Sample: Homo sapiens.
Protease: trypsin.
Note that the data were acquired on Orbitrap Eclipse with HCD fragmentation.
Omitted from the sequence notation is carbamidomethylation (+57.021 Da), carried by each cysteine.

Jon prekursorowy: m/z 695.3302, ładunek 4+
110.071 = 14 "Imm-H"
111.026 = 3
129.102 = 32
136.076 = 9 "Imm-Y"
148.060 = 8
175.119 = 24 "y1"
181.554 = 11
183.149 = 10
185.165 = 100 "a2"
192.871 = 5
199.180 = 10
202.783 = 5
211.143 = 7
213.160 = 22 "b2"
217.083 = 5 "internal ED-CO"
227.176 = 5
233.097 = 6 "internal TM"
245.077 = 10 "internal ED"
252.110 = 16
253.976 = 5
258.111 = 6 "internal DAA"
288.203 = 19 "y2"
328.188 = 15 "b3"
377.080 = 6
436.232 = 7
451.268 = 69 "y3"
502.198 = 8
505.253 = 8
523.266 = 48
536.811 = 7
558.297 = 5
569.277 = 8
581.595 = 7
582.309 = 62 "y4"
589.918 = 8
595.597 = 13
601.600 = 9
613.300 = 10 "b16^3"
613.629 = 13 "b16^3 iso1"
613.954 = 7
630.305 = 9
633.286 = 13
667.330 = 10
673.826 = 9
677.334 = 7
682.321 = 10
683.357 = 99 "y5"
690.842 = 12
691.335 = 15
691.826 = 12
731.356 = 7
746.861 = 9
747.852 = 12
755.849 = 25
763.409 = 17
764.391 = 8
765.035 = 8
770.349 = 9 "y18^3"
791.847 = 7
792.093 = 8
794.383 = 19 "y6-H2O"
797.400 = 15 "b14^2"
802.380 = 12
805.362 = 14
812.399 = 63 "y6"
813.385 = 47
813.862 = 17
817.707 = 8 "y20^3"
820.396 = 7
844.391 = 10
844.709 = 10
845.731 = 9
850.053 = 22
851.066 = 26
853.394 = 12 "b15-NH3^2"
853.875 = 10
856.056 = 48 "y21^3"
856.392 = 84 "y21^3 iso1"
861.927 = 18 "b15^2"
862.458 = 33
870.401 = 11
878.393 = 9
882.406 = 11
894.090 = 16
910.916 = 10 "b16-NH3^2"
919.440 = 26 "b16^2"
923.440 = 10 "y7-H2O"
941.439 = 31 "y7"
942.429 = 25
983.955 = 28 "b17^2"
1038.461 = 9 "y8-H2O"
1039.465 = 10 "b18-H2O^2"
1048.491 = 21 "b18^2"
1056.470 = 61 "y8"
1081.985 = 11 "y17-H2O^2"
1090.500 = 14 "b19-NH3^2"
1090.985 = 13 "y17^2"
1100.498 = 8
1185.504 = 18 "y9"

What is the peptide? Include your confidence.
VIDAAKHAHKFCNTEDEETMYLR (prob. 0.99)

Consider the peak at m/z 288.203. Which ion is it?
m/z 288.203 is y2: the last 2 residues (LR), charge 1+.

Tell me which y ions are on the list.
y1, y2, y3, y4, y5, y6, y7, y8, y9, y17, y18, y20 and y21.

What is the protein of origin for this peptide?
STING ER exit protein (STEEP1, Q9H5V9), residues 58 to 80.

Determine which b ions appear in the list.
b2, b3, b14, b15, b16, b17 and b18.